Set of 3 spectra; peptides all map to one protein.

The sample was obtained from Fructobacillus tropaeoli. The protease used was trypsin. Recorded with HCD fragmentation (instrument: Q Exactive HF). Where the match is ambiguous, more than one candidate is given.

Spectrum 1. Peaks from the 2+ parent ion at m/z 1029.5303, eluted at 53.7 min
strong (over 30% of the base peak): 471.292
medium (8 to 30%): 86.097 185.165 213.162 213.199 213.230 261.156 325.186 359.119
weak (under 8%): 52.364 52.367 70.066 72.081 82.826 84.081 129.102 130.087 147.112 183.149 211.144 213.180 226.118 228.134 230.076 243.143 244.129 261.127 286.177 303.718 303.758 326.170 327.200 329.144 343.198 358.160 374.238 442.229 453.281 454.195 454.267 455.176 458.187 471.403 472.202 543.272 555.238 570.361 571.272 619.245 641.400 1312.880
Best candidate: IVNDELTALM[+15.9949]GDEAVPLNK
Probability: 0.99
Peak assignments:
  70.066 Imm-P
  72.081 Imm-V
  84.081 Imm-K-NH3
  86.097 Imm-L/I
  129.102 y1-H2O
  130.087 y1-NH3
  147.112 y1
  183.149 internal PL-CO
  185.165 a2
  211.144 internal PL
  213.162 b2
  228.134 internal LN
  230.076 internal ND
  243.143 y2-H2O
  244.129 y2-NH3
  261.127 internal LM[+15.9949]
  261.156 y2
  286.177 internal LTA
  325.186 internal PLN
  327.200 b3
  329.144 internal VND
  358.160 internal DEL
  359.119 internal NDE
  374.238 y3
  442.229 b4
  453.281 y4-H2O
  454.267 y4-NH3
  458.187 internal VNDE
  471.292 y4
  472.202 internal NDEL
  570.361 y5
  571.272 b5
  641.400 y6

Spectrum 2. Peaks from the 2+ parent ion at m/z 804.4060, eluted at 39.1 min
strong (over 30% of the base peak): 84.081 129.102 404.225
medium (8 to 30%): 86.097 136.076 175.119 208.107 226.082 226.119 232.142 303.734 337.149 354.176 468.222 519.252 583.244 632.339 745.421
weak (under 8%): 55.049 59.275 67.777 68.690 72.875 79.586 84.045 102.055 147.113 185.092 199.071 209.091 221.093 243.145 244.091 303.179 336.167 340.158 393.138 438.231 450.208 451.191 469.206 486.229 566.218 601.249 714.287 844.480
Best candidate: ENKNDYVLIDTAGR
Probability: 0.99
Peak assignments:
  84.045 Imm-E-H2O
  84.081 Imm-K-NH3
  86.097 Imm-L/I
  102.055 a1
  136.076 Imm-Y
  175.119 y1
  226.082 b2-H2O
  232.142 y2
  243.145 internal NK
  244.091 b2
  303.179 y3
  354.176 b3-H2O
  393.138 internal NDY
  404.225 y4
  468.222 b4-H2O
  469.206 b4-NH3
  486.229 b4
  519.252 y5
  583.244 b5-H2O
  601.249 b5
  632.339 y6
  745.421 y7
  844.480 y8

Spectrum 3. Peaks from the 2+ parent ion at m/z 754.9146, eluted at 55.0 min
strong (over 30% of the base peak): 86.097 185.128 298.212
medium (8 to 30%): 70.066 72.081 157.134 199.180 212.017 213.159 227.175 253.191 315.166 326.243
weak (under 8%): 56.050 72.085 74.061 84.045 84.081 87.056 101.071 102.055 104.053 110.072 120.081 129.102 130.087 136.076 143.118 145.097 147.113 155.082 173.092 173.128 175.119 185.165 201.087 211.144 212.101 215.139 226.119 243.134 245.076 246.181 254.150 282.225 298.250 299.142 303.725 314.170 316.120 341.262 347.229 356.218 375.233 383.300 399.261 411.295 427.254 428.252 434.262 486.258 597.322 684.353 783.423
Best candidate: LALLEADVSYSTVK
Probability: 0.99
Peak assignments:
  72.081 Imm-V
  74.061 Imm-T
  84.045 Imm-E-H2O
  84.081 Imm-K-NH3
  86.097 Imm-L/I
  102.055 Imm-E
  129.102 y1-H2O
  130.087 y1-NH3
  136.076 Imm-Y
  147.113 y1
  157.134 a2
  173.092 internal EA-CO
  185.128 b2
  199.180 internal LL-CO
  201.087 internal EA
  215.139 internal LE-CO
  227.175 internal LL
  243.134 internal LE
  246.181 y2
  298.212 b3
  314.170 internal LEA
  347.229 y3
  356.218 internal LLE
  383.300 a4
  411.295 b4
  427.254 internal ALLE
  434.262 y4
  597.322 y5
  684.353 y6
  783.423 y7

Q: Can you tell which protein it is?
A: Signal recognition particle protein (ffh, A0ABN9YNE9).

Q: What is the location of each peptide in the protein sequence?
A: LALLEADVSYSTVK (46-59), IVNDELTALMGDEAVPLNK (87-105), ENKNDYVLIDTAGR (191-204).

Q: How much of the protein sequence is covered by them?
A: The sequence coverage is 47 of 500 residues, equal to 9%.